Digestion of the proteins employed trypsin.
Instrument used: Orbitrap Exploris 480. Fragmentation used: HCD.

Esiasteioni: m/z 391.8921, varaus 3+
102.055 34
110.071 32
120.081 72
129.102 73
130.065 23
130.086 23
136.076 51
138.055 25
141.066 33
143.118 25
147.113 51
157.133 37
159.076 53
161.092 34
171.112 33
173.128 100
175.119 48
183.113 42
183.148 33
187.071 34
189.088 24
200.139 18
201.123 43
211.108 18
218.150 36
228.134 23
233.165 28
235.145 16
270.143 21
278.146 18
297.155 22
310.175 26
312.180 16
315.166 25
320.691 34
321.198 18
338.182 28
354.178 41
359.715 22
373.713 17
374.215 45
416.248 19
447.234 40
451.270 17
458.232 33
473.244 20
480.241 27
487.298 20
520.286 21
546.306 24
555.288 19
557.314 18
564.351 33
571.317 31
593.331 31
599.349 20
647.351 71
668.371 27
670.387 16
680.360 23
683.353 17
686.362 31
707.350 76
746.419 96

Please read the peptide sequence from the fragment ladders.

With m/z 391.8921 and charge 3+, the precursor has a neutral mass of 1172.654 Da.

y series, reading in from the C-terminus, initial value water plus a proton (19.018):
y1 147.113: +128.095 = K
y2 310.175: +163.062 = Y
y3 447.234: +137.059 = H
y4 546.306: +99.072 = V
y5 647.351: +101.045 = T
y6 746.419: +99.068 = V
Subtract the last y ion from the whole peptide (MH+): 427.24 = an open gap

b series | from N-terminus | start H+ (1.007):
b2 228.134: +227.127 = possibly A + R, or L/I + N, or Q + V
b3 315.166: +87.032 = S

Joining the ladders at b 315.166 and y 746.419: 113.08 = L/I

What the steps support is [227.127 Da]SLVTVHYK; they leave the rest open. L is written for L/I.

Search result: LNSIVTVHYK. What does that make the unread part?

LN weighs 227.127, for the gap of 227.127.
Whole peptide: calculated 1172.655 Da, measured 1172.654.

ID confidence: 99%
Labelled peaks:
746.419  y6
129.102  y1-H2O
647.351  y5
147.113  y1
136.076  imm Y
447.234  y3
110.071  imm H
338.182  internal TVH
310.175  y2
315.166  b3
546.306  y4
228.134  b2
130.086  y1-NH3
297.155  b3-H2O
211.108  b2-NH3
200.139  a2
373.713  y6^2